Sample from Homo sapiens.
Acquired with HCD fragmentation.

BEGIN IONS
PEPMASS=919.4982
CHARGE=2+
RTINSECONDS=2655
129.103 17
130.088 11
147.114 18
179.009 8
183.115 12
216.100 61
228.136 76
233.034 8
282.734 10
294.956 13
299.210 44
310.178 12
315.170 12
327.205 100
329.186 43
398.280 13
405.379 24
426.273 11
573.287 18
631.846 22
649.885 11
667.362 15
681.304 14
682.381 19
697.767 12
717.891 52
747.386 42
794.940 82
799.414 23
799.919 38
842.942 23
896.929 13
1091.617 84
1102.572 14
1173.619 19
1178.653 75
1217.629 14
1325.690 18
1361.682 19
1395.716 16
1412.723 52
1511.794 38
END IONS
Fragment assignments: y1-H2O = 129.10, y1-NH3 = 130.09, y1 = 147.11, b3 = 228.14, a4 = 299.21, y2 = 310.18, b4 = 327.21, a5 = 398.28, b5 = 426.27, y6 = 682.38, y14-H2O++ = 747.39, y10 = 1091.62, y11 = 1178.65, y12 = 1325.69, y13 = 1412.72, y14 = 1511.79
Best match: AGVVVSM(ox)SPAQLGTTIYK
How sure: 0.99
Modifications: oxidation on M7
Elemental formula: C81H136N20O26S
Theoretical neutral mass: 1836.9655 Da
Protein's organism: Homo sapiens
Precursor neutral mass: 1836.982 Da